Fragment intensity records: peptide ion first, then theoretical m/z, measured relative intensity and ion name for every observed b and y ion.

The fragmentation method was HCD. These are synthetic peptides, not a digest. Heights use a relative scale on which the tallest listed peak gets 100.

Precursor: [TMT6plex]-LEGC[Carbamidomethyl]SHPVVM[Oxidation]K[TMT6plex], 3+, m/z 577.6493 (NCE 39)
262.159 | 4 = y2 2+
311.693 | 10 = y3 2+
343.254 | 17 = b1
361.228 | 1 = y4 2+
376.276 | 44 = y1
409.754 | 33 = y5 2+
457.224 | 58 = b6 2+
472.297 | 23 = b2
478.283 | 2 = y6 2+
505.750 | 13 = b7 2+
523.311 | 30 = y2
529.318 | 18 = b3
555.284 | 30 = b8 2+
604.818 | 6 = b9 2+
622.380 | 42 = y3
689.349 | 51 = b4
721.448 | 10 = y4
776.381 | 100 = b5
818.501 | 26 = y5
913.440 | 45 = b6

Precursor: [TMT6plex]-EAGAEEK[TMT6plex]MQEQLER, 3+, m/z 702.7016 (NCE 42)
175.119 | 100 = y1
304.162 | 12 = y2
359.213 | 59 = b1
417.246 | 9 = y3
430.250 | 19 = b2
487.271 | 24 = b3
545.304 | 22 = y4
558.308 | 23 = b4
587.329 | 33 = b7 2+
645.856 | 6 = y8 2+
652.850 | 14 = b8 2+
674.347 | 7 = y5
687.351 | 22 = b5
710.377 | 4 = y9 2+
716.879 | 14 = b9 2+
774.898 | 1 = y10 2+
781.400 | 12 = b10 2+
802.405 | 6 = y6
810.417 | 1 = y11 2+
816.394 | 13 = b6
838.927 | 3 = y12 2+
845.430 | 7 = b11 2+
874.446 | 7 = y13 2+
933.446 | 8 = y7
966.493 | 4 = b13 2+

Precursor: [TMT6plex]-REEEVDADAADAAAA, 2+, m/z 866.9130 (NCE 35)
161.092 | 4 = y2
529.769 | 3 = b7 2+
587.283 | 51 = b8 2+
622.801 | 22 = b9 2+
644.357 | 3 = b3
658.320 | 14 = b10 2+
715.833 | 100 = b11 2+
751.352 | 29 = b12 2+
773.399 | 3 = b4
786.871 | 11 = b13 2+
822.389 | 2 = b14 2+
872.468 | 1 = b5
987.494 | 6 = b6
1173.558 | 6 = b8
1244.596 | 2 = b9
1315.633 | 2 = b10
1430.660 | 4 = b11
1501.697 | 1 = b12

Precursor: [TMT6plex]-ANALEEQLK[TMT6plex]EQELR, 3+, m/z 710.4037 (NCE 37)
175.119 | 69 = y1
288.203 | 100 = y2
301.207 | 31 = b1
415.250 | 29 = b2
417.246 | 7 = y3
486.287 | 56 = b3
516.306 | 6 = y6 2+
545.304 | 28 = y4
572.848 | 7 = y7 2+
599.371 | 40 = b4
636.877 | 20 = y8 2+
674.347 | 14 = y5
701.399 | 21 = y9 2+
728.414 | 62 = b5
765.920 | 7 = y10 2+
792.953 | 23 = b10 2+
822.462 | 9 = y11 2+
856.983 | 16 = b11 2+
857.457 | 36 = b6
857.980 | 11 = y12 2+
915.002 | 16 = y13 2+
921.504 | 34 = b12 2+
978.046 | 25 = b13 2+
985.515 | 18 = b7
1031.605 | 7 = y6
1098.599 | 7 = b8
1144.689 | 5 = y7
1272.747 | 3 = y8
1401.790 | 4 = y9
1530.833 | 5 = y10
1643.917 | 2 = y11

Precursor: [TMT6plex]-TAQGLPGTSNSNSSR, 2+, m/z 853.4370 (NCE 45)
175.119 | 40 = y1
262.151 | 13 = y2
331.218 | 67 = b1
349.183 | 8 = y3
402.255 | 50 = b2
463.226 | 9 = y4
530.314 | 64 = b3
550.258 | 9 = y5
587.335 | 100 = b4
664.301 | 5 = y6
700.419 | 36 = b5
751.333 | 6 = y7
852.381 | 4 = y8
854.493 | 3 = b7
909.402 | 6 = y9
1006.455 | 25 = y10
1119.539 | 3 = y11
1176.560 | 4 = y12
1375.656 | 4 = y14

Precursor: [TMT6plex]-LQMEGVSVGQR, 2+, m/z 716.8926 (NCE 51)
175.119 | 79 = y1
303.178 | 6 = y2
343.254 | 81 = b1
360.199 | 12 = y3
459.267 | 7 = y4
471.313 | 100 = b2
546.299 | 6 = y5
602.353 | 32 = b3
645.368 | 4 = y6
702.389 | 12 = y7
731.396 | 35 = b4
788.417 | 50 = b5
831.432 | 3 = y8
887.486 | 5 = b6
962.472 | 3 = y9
974.518 | 2 = b7

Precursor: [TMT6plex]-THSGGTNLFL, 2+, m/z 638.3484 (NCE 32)
279.170 | 9 = y2
335.180 | 2 = b5 2+
385.703 | 7 = b6 2+
442.725 | 100 = b7 2+
468.277 | 4 = b2
499.267 | 61 = b8 2+
555.309 | 2 = b3
572.801 | 4 = b9 2+
612.330 | 1 = b4
669.352 | 2 = b5
770.399 | 2 = b6
884.442 | 9 = b7
997.526 | 6 = b8

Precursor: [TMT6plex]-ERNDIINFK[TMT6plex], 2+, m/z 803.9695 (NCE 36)
359.213 | 11 = b1
372.696 | 5 = b4 2+
376.276 | 50 = y1
515.314 | 19 = b2
523.344 | 30 = y2
542.801 | 15 = b7 2+
624.867 | 34 = y8 2+
629.357 | 14 = b3
637.387 | 39 = y3
744.384 | 100 = b4
750.471 | 21 = y4
857.468 | 15 = b5
863.555 | 50 = y5
970.552 | 13 = b6
978.582 | 8 = y6
1084.595 | 20 = b7
1092.625 | 16 = y7
1231.663 | 12 = b8